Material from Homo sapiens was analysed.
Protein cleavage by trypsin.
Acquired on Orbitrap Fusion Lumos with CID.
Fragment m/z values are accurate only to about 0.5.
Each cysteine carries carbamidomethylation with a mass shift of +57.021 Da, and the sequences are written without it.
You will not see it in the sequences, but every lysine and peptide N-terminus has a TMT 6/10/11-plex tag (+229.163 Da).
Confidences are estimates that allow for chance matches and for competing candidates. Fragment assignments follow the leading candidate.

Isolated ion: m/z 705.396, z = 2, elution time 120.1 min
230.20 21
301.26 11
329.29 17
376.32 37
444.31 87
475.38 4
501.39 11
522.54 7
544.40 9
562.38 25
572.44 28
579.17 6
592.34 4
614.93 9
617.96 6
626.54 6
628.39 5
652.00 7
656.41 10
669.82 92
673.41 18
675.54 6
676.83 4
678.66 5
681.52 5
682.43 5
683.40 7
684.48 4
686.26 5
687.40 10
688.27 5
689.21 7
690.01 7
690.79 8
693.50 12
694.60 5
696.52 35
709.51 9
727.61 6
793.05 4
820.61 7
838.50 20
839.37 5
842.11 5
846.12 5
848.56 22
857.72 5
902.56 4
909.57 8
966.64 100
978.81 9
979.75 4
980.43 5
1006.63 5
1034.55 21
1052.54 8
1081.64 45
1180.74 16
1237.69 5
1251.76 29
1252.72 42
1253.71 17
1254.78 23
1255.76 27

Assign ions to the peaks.
376.32 y1 +K | 562.38 y2 +W | 709.51 y3 +F | 838.50 y4 +E | 909.57 y5 +A | 966.64 y6 +G | 1081.64 y7 +D | 329.29 b1 +V | 444.31 b2 +D | 501.39 b3 +G | 572.44 b4 +A | 848.56 b6 +EF | 1034.55 b7 +W | 683.40 b5-H2O | 301.26 a1 | 673.41 a5 | 1006.63 a7 | 544.40 y2-H2O or a4 | 696.52 parent-H2O 2+ | 839.37 y4 M+1

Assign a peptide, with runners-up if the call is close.
VDGAEFWK
Confidence: 0.99